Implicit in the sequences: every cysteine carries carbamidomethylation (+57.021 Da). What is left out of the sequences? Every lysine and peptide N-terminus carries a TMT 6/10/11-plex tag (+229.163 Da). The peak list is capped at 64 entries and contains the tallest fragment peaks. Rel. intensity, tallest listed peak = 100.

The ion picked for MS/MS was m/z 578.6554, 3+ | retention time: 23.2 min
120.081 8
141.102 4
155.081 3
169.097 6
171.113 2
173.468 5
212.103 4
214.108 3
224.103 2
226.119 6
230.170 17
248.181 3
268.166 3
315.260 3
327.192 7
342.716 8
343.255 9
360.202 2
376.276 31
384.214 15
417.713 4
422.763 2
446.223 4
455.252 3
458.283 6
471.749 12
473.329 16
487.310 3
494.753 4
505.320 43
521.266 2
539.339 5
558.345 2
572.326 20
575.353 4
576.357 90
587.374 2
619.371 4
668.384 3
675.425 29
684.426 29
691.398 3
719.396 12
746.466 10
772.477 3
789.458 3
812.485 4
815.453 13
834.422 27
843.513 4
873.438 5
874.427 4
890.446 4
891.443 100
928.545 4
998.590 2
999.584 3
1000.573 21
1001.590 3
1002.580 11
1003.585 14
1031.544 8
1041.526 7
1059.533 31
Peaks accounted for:
376.276: y_1
505.320: y_2
576.357: y_3
675.425: y_4
746.466: y_5
843.513: y_6
343.255: b_1
458.283: b_2
572.326: b_3
719.396: b_4
834.422: b_5
891.443: b_6
1059.533: b_8
487.310: y_2-H2O
558.345: y_3-H2O
873.438: b_6-H2O
1041.526: b_8-H2O
315.260: a_1
691.398: a_4
1031.544: a_8
141.102: internal-PA-CO
155.081: internal-GP
169.097: internal-PA
171.113: internal-AV
226.119: internal-GPA
268.166: internal-PAV
120.081: imm. F
230.170: cleaved tag
Best candidate: LDNFDGPAVAEK [secure]
Mass error: +2.4 ppm; Cleavages seen: 11 of 11; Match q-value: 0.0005; Protein: Clathrin heavy chain (CHLRE_02g101400v5, A0A2K3E2B8); Protein's organism: Chlamydomonas reinhardtii; Order not fixed by the main ion series: none

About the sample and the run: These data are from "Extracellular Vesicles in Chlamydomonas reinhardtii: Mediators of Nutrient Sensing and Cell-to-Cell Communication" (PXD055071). Sample species: Chlamydomonas reinhardtii. Conditions of this sample: material: extracellular vesicles from culture medium. For digestion, trypsin was used. Measured on Orbitrap Fusion (HCD).